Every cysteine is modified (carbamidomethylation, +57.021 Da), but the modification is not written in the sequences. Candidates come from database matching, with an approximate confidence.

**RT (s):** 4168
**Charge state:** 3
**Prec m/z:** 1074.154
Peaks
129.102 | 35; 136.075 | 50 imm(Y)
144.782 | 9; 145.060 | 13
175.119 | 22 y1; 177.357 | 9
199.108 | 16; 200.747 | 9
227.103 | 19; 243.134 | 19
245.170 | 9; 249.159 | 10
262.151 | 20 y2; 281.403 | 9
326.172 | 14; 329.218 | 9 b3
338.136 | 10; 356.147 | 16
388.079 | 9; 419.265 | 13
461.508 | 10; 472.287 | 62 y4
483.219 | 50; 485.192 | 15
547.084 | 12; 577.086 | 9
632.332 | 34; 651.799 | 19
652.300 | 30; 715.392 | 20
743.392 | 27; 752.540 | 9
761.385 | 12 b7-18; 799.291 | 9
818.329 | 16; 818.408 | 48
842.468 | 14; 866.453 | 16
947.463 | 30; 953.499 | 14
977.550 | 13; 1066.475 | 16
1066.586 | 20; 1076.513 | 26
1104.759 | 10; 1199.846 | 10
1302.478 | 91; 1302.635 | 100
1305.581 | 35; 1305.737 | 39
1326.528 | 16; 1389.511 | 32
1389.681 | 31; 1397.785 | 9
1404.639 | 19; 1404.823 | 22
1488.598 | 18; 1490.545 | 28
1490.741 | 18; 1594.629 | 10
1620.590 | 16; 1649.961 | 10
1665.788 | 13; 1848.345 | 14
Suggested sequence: KISSESFSSLGSDYLETSPEEEGECPLSR (prob. 60%)
Neutral mass: 3219.440 Da

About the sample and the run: Species of origin: Homo sapiens. Sample conditions: clinical group: histologically normal; time: adult; material: frontal cortex; extract: basic reversed-phase peptide fractionation; method: basic reversed-phase fractionation, LTQ Orbitrap Elite; fraction: 21. Protein cleavage by trypsin. Acquired with HCD fragmentation.